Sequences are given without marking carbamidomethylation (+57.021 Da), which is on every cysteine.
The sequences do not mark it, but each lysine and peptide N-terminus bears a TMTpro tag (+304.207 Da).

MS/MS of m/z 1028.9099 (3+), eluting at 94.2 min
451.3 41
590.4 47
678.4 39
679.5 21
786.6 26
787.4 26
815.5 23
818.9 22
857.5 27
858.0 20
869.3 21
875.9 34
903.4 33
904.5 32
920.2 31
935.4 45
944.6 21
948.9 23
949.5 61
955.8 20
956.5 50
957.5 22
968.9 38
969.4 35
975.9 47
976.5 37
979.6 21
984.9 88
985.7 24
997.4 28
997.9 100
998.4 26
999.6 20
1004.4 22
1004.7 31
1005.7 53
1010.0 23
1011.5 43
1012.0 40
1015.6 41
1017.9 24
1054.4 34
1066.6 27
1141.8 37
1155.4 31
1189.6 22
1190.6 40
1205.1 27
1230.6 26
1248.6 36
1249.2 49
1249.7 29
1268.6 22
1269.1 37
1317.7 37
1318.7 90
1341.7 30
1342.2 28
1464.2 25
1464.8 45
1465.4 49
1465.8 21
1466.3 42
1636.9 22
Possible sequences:
1. VGEPVAVALGSGAEATAATLAEHGAVK (90%)
Molecular formula: C123[13C]14H228N32[15N]4O43 | Calculated monoisotopic mass: 3083.7112 Da | Cleavages seen: 10 of 26 | Source protein: Electron transfer flavoprotein, alpha subunit (KY5_0896c, A0A291Q368) | Location: 29-55 | Measured neutral mass: 3083.708 Da | Order not shown by the fragments: V1-E3, P4-V5, A8-L20, G24-A25
What each peak is:
451.3,y(1)
590.4,b(3)
678.4,y(4)
679.5,y(4) isotope
786.6,b(5)
815.5,y(5)
857.5,b(6)
944.6,y(6)
956.5,b(7)
957.5,b(7) isotope
1015.6,y(7)
1248.6,y(24)^2+
1268.6,b(25)^2+
1317.7,b(26)^2+
1341.7,b(12) or y(26)^2+

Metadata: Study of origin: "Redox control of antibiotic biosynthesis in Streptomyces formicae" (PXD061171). Species of origin: Streptomyces formicae. Conditions of this sample: material: whole-cell biomass; medium: SFM agar; time: 5 days growth. Enzymatic digestion was performed using trypsin. Instrument: Orbitrap Eclipse; fragmentation: CID. The fragment scans are low resolution (about ±0.5 m/z).